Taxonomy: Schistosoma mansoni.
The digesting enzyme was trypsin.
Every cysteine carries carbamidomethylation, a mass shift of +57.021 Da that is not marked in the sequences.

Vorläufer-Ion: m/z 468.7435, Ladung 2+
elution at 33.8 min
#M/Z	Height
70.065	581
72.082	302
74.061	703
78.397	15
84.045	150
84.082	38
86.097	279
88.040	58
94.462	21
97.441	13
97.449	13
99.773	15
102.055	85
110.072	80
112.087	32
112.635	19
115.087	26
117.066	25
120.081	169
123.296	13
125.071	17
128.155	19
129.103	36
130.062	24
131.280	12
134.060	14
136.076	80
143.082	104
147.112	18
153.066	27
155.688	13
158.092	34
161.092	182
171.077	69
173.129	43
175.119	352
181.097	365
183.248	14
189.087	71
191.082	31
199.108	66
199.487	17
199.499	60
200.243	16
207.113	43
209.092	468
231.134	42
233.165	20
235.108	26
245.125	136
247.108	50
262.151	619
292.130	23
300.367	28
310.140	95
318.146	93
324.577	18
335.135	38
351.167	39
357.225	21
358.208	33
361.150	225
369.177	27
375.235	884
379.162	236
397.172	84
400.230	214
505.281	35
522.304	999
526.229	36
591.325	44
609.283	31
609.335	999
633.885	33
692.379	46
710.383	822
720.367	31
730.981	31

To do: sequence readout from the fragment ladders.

The precursor at m/z 468.7435 with charge 2+ has a neutral mass of 935.472 Da.

The y ions, taken from the C-terminus, build up from water plus a proton (19.018):
y1 175.119: +156.101 = R
y2 262.151: +87.032 = S
y3 375.235: +113.084 = L/I
y4 522.304: +147.069 = F
y5 609.335: +87.031 = S
y6 710.383: +101.048 = T
From: last y ion; to: whole peptide (MH+); difference: 226.10 = a gap (could be E + P, in either order)

What the steps support is (226.10 Da)TSFLSR; they leave the rest open. L is written for L/I.

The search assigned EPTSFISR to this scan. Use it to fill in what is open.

226.10 = EP (calculated 226.095)
Peptide mass: 935.471 Da (calculated).

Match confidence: confident, 99%
Peak identities:
mz,ion
70.065,imm P
74.061,imm T
84.045,imm E-H2O
86.097,imm L/I
102.055,a1
112.087,imm R-NH3
120.081,imm F
158.092,y1-NH3
161.092,int(TS-CO)
171.077,int(TS-H2O)
175.119,y1
189.087,int(TS)
199.108,a2
207.113,int(SF-CO)
209.092,b2-H2O
235.108,int(SF)
245.125,y2-NH3
262.151,y2
310.140,b3-H2O
357.225,y3-H2O
358.208,y3-NH3
375.235,y3
397.172,b4-H2O
505.281,y4-NH3
522.304,y4
591.325,y5-H2O
609.335,y5
692.379,y6-H2O
710.383,y6